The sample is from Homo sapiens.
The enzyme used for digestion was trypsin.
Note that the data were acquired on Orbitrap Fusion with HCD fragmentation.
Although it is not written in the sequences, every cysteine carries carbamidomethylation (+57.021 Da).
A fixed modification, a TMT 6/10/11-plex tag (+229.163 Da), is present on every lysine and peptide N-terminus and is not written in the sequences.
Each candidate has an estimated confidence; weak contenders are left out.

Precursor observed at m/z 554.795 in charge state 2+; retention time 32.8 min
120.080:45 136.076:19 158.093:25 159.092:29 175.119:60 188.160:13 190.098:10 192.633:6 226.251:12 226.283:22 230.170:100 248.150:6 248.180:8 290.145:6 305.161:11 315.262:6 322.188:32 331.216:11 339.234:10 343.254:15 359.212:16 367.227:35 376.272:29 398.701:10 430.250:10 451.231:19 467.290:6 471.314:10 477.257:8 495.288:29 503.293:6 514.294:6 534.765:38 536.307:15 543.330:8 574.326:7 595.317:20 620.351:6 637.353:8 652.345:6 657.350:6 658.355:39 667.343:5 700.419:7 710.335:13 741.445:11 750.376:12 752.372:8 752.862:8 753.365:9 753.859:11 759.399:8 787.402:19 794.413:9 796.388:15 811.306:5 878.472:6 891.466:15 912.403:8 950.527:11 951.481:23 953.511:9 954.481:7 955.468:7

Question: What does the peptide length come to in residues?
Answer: Length: 7 residues.

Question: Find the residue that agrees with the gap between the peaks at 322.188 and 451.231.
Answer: Gap: 129.043 | Match: glutamate (E) | Residue mass: 129.043

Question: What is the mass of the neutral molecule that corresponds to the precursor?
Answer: It is 1107.575 Da, since (m/z − 1.00728) × 2 gives that value.

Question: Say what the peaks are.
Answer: {"175.119": "y1 +R", "322.188": "y2 +F", "451.231": "y3 +E", "750.376": "y6 +AID", "359.212": "b1 +E", "430.250": "b2 +A", "543.330": "b3 +I", "658.355": "b4 +D", "787.402": "b5 +E", "158.093": "y1-NH3", "305.161": "y2-NH3", "331.216": "a1", "120.080": "immonium F", "230.170": "whole tag"}

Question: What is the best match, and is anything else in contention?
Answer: EAIDEFR 99%